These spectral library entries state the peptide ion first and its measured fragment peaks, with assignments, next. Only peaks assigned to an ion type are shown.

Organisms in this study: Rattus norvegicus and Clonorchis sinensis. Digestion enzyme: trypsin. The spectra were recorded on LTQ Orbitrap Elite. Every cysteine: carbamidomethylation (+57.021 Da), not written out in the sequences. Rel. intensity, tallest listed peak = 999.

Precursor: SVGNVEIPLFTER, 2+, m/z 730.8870
120.080 936 imm. F
158.092 180 y1-NH3
159.112 999 a2
169.096 136 b2-H2O
175.118 787 y1
187.107 439 b2
226.117 215 b3-H2O
244.129 156 b3
271.139 260 VGN internal
358.169 109 b4
552.271 110 y4
745.382 164 y6-NH3
762.409 902 y6
875.487 220 y7
1004.533 462 y8
1103.596 119 y9
1274.655 171 y11
Confidence: 99%

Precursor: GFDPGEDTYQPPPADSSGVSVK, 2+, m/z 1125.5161
120.081 127 imm. F
129.102 81 y1-H2O
136.076 227 imm. Y
147.113 203 y1
177.102 190 a2
205.097 142 b2
246.180 80 y2
266.149 132 PPA internal
270.108 152 DPG internal
284.124 831 PGE internal
292.128 97 a3
302.096 84 GED internal
320.123 107 b3
333.213 247 y3
363.202 82 PPPA internal
371.155 139 PADS internal
381.178 390 PPAD internal
399.151 999 DPGE internal
468.211 87 PPADS internal
478.230 233 PPPAD internal
489.302 142 y5
500.199 157 PGEDT internal
663.368 245 y7
778.394 112 y8
946.484 268 y10
1025.528 85 y11-H2O
1026.532 87 y11-H2O M+1
1043.535 593 y11
1140.590 584 y12
Confidence: 99%

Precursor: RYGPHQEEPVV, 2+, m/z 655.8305
101.071 262 imm. Q
102.055 113 imm. E
110.071 999 imm. H
112.087 67 imm. R-NH3
136.076 165 imm. Y
155.081 49 GP internal
169.133 628 PV-CO internal
197.128 348 PV internal
199.107 54 EP-CO internal
217.154 103 y2
227.102 178 EP internal
235.119 67 PH internal
258.108 58 QE internal
306.156 269 b5++
314.207 118 y3
370.185 487 b6++
377.193 140 b3
425.701 50 b7-H2O++
426.194 82 b7-NH3++
434.707 485 b7++
474.247 162 b4
490.715 91 b8-NH3++
499.227 190 b8++
539.241 78 b9-NH3++
547.756 63 b9++
583.311 230 a5
611.305 574 b5
711.369 97 a6
739.360 102 b6
840.409 141 a7
868.409 141 b7
969.454 355 a8
997.448 154 b8
Confidence: 99%

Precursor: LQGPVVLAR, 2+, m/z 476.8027
101.071 64 imm. Q
112.087 82 imm. R-NH3
158.092 145 y1-NH3
175.119 549 y1
214.155 52 a2
225.124 130 b2-NH3
229.131 127 y2-NH3
242.150 150 b2
246.157 122 y2
254.150 317 GPV internal
296.196 81 PVV internal
342.214 109 y3-NH3
353.218 122 GPVV internal
359.240 214 y3
441.282 48 y4-NH3
458.308 376 y4
557.378 166 y5
654.431 304 y6
694.427 53 y7-NH3
711.452 999 y7
822.486 178 y8-NH3
839.510 115 y8
Confidence: 99%